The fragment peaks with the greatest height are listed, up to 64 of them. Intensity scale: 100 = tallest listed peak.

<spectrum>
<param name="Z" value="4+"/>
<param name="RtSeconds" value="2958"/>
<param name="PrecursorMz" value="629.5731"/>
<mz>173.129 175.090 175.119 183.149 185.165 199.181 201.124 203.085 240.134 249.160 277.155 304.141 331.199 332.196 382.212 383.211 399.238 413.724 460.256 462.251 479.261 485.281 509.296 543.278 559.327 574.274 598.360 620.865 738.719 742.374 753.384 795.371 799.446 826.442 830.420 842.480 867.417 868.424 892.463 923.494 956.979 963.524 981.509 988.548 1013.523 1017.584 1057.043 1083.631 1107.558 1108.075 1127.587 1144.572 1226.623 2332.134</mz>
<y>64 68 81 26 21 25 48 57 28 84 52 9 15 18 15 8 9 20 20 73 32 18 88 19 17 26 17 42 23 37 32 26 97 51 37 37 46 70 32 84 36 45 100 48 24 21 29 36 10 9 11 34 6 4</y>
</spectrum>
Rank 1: AMVTSLEDSLNKEKQVTEEVHK
Match confidence: highly likely, 90%
Elemental formula: C106H179N29O39S | Monoisotopic mass: 2514.2636 Da | Precursor error: -0.1 ppm | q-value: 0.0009 | Source protein: Nucleoprotein TPR (Tpr, F6ZDS4) | Precursor neutral mass: 2514.263 Da
Peak annotations: a2 (175.090) | b2 (203.085) | y14-NH3^2+ (826.442) | y6 (742.374) | y16^2+ (956.979) | y15^2+ (892.463) | y18^2+ (1057.043) | y17^2+ (1013.523) | y19^3+ (738.719) | y19^2+ (1107.558) | y10 (1226.623)

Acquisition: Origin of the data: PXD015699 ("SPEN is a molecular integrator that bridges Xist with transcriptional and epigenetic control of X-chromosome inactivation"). This one is from Mus musculus. Conditions of this sample: material: nuclear extract; extract: GFP-trap immunoprecipitate. Proteins were digested with trypsin. Fragmentation was carried out by HCD, with Q Exactive HF-X as the instrument.